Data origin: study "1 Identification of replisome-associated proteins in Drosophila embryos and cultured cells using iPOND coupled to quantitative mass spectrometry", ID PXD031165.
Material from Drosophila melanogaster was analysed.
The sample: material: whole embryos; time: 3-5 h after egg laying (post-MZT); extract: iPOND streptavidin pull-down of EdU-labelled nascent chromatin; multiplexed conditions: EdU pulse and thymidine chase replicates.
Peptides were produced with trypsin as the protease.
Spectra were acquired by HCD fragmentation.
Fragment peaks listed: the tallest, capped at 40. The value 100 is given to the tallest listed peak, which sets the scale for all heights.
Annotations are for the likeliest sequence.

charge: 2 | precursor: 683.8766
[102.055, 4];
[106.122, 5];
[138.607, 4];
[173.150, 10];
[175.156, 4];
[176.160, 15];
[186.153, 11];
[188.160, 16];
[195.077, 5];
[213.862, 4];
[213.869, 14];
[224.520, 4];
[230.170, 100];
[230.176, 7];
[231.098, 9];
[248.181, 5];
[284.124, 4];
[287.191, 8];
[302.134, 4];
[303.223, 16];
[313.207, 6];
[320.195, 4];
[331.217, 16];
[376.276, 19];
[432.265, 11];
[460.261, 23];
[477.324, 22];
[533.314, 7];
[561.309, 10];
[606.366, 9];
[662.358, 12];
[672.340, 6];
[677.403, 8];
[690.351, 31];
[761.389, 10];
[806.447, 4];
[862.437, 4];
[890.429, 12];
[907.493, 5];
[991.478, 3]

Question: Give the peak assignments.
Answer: y1 376.276; y2 477.324; y3 606.366; y4 677.403; y5 806.447; y6 907.493; b1 331.217; b2 460.261; b3 561.309; b4 690.351; b5 761.389; b6 890.429; b7 991.478; b4-H2O 672.340; a1 303.223; a2 432.265; a3 533.314; a4 662.358; a6 862.437; internal ET 231.098; internal TEA-H2O 284.124; internal TEA 302.134; Imm-E 102.055; tag ion 230.170

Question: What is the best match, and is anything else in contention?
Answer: (tmt)-TETEAETK(tmt) - very strong, 99%

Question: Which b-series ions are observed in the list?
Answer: b1, b2, b3, b4, b5, b6 and b7.

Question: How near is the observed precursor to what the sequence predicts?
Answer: That is an error of -0.5 ppm, since the calculated m/z is 683.8769.